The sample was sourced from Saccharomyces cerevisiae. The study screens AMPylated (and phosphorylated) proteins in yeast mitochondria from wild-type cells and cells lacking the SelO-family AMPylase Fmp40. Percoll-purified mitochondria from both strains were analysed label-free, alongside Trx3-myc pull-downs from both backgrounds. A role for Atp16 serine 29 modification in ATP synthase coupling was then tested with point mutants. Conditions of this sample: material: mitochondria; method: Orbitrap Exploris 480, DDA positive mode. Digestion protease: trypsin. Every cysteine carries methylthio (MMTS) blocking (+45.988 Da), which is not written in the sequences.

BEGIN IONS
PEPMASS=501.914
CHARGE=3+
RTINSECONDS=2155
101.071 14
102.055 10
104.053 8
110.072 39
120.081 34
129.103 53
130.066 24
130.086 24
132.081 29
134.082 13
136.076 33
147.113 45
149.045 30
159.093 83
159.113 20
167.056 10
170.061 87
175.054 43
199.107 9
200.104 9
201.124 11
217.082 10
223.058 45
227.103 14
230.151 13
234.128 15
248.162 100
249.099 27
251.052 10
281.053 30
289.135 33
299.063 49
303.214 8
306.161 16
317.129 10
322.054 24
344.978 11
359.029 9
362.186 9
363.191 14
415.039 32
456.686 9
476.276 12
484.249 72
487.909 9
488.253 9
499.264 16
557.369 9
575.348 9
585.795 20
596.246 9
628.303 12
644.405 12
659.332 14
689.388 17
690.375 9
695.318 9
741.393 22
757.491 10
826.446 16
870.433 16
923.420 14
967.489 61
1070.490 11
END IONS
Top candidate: WFSEQHNVLDTK
ID confidence: almost certain
Mods: none
Theoretical neutral mass: 1502.7154 Da
Matched intensity: 36%
Backbone bonds with an ion: 9 of 11
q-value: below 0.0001
Precursor neutral mass: 1502.720 Da
Stretches of unproven order: S3-Q5
Peak assignments: 248.162 y2+, 159.093 immonium W, 129.103 y1-H2O+, 147.113 y1+, 110.072 immonium H, 120.081 immonium F, 130.086 y1-NH3+, 585.795 y10++, 689.388 y6+, 306.161 a2+, 826.446 y7+, 101.071 immonium Q, 659.332 y11++, 363.191 y3+, 230.151 y2-H2O+, 476.276 y4+, 102.055 immonium E, 456.686 b7-NH3++, 575.348 y5+